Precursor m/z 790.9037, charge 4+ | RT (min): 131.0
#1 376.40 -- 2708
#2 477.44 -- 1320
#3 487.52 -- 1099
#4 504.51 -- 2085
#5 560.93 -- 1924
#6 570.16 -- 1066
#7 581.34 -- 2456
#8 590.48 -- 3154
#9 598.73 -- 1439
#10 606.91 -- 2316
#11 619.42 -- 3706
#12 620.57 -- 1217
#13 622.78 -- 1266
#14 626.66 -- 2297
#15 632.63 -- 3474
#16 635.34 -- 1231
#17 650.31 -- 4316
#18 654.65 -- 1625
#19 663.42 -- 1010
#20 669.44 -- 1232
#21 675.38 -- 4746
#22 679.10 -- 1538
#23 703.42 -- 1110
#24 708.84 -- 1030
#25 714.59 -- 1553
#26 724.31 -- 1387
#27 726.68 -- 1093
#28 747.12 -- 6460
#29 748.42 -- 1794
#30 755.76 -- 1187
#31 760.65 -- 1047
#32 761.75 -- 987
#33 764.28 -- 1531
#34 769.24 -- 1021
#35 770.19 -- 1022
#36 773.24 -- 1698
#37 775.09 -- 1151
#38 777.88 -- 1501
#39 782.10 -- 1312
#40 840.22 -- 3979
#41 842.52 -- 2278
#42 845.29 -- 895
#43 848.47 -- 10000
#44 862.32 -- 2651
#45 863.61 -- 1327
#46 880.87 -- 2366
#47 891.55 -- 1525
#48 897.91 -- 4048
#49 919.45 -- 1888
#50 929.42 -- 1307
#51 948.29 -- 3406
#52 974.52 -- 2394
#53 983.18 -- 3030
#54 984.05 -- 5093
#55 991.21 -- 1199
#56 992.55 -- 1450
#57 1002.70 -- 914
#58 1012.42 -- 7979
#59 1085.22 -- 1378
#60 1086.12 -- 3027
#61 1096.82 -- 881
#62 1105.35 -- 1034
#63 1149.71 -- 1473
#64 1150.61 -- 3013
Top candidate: (+229.16)-K(+229.16)WTGTQFGQWDTAGFENEDQK(+229.16) [0.99]
Molecular formula: C134[13C]12H213N32[15N]3O43 | Mass error: -0.4 ppm | Intensity explained: 29% | Cleavages seen: 10 of 20 | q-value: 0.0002 | Taxon: Homo sapiens | Residues whose order the peaks leave open: K1-F7, G8-Q9, A13-G14, F15-N17
Peak labels:
376.40 → y1
504.51 → y2
619.42 → y3
748.42 → y4
654.65 → b7^2
747.12 → b9^2
840.22 → b10^2
897.91 → b11^2
948.29 → b12^2
1012.42 → b14^2
974.52 → y6-NH3 or b13-H2O^2
620.57 → y3+i

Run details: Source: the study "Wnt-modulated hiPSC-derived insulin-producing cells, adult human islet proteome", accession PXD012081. The sample originates from Homo sapiens. Sample details: run type: fraction series; material: hiPSC-derived pancreatic endocrine cells and adult pancreatic islets (mixed in TMT pool); extract: basic pH reversed-phase peptide fraction. The protease used was trypsin. Instrument = Orbitrap Fusion; fragmentation = CID. Fragments were measured at unit resolution, so match them within 0.5 m/z.